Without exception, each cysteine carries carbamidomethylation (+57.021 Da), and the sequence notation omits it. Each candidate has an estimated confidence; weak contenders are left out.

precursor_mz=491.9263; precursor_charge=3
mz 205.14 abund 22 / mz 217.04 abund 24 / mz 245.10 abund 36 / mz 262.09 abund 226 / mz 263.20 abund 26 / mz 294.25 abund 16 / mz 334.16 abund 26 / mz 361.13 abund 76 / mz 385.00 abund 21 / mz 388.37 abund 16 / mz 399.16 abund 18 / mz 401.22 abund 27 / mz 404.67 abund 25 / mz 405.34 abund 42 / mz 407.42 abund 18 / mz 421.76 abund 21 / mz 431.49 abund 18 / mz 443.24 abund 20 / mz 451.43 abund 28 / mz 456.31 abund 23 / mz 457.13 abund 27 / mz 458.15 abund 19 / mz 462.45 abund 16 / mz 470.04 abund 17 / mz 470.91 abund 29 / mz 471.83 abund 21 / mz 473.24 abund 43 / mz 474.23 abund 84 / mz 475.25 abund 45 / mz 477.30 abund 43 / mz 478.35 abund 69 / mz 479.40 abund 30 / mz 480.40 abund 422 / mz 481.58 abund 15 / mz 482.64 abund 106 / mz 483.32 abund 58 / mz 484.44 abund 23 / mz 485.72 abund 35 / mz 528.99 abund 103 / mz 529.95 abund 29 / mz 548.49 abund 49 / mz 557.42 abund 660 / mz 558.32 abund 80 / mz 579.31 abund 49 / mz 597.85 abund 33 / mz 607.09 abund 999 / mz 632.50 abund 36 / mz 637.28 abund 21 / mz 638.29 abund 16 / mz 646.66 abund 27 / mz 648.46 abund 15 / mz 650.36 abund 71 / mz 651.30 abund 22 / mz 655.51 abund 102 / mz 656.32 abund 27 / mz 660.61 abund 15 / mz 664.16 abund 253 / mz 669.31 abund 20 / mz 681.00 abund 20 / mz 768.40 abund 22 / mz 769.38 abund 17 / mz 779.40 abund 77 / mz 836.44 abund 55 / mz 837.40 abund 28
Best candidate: FNVGTWHAGPLFK
Reliability: 99%
Other possibilities: none
PTMs: none | Calculated monoisotopic mass: 1472.7565 Da | Precursor error: +0.4 ppm | Intensity explained: 55% | Backbone bonds with an ion: 5 of 12 | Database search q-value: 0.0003 | From protein: Ureidoglycolate hydrolase (KP509_04G040400, A0A8T2V452) | Location: 172-184 | Organism: Ceratopteris richardii | Precursor neutral mass: 1472.757 Da | Order taken from the database: F1-N2, W6-H7, A8-K13
Fragment ions:
245.10: b2-NH3
262.09: b2
361.13: b3
421.76: b7 2+
478.35: y8 2+
528.99: y9 2+
557.42: y10 2+
607.09: y11 2+
632.50: y6
655.51: b12-H2O 2+ or y12-NH3 2+
664.16: y12 2+ or b12 2+

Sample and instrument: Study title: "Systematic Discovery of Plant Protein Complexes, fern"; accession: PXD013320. Sample: Ceratopteris richardii. Sample details: run type: fraction series; material: frond extract; extract: native extract, size exclusion chromatography. The peptides result from digestion with trypsin. Mass spectrometer: Orbitrap Fusion. Low-resolution MS/MS; allow 0.5 m/z on fragment masses.